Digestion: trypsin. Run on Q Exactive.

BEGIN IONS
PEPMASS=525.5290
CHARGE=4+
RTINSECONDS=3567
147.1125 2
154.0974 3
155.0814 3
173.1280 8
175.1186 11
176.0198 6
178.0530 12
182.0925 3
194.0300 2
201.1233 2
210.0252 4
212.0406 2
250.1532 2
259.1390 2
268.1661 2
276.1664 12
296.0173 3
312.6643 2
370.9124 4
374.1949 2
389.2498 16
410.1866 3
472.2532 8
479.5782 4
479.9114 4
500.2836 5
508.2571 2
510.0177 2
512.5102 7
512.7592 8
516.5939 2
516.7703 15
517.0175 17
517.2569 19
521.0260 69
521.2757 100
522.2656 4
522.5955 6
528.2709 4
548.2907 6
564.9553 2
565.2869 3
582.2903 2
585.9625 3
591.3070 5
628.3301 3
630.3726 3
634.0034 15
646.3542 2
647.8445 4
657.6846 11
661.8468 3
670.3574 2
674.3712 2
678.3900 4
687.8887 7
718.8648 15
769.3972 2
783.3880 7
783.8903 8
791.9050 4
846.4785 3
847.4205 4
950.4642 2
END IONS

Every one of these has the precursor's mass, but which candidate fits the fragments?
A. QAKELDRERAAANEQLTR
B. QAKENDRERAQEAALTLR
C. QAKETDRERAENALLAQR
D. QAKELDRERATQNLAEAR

Option A.

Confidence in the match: 0.99
Ions assigned: 521.2757 (parent-17(4+)) | 521.0260 (parent-18(4+)) | 389.2498 (y3) | 718.8648 (b13-17(2+)) | 634.0034 (y16(3+)) | 276.1664 (y2) | 175.1186 (y1) | 657.6846 (y17(3+)) | 472.2532 (y12(3+)) | 783.8903 (b14-17(2+)+i) | 783.3880 (b14-17(2+)) | 548.2907 (y14(3+)) | 500.2836 (y4-17) | 591.3070 (y15(3+)) | 847.4205 (b15-17(2+)) | 791.9050 (b14(2+)) | 528.2709 (b14(3+)) | 661.8468 (b12-17(2+)) | 182.0925 (b2-18) | 250.1532 (y4-18(2+)) | 259.1390 (y2-17) | 670.3574 (b12(2+)) | 646.3542 (y5)